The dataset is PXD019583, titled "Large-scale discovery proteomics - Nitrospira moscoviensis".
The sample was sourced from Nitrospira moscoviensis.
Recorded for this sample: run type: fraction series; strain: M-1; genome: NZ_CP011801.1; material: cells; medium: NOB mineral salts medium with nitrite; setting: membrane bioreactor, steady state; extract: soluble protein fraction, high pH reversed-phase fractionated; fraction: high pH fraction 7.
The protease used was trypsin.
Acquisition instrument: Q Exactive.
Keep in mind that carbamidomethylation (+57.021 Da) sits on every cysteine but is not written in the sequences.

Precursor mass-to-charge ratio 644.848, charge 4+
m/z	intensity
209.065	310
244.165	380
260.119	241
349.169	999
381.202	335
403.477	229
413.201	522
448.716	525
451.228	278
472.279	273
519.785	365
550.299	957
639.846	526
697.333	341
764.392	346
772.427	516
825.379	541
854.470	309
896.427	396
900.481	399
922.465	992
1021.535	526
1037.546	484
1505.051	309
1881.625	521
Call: LKDQVTSPGGTTIAGLHQLEQGGLR 0.60 or other 0.40
Assignments: 900.48 (y8+) | 1037.55 (y9+) | 639.85 (y12++) | 854.47 (y17++) | 772.43 (b7+)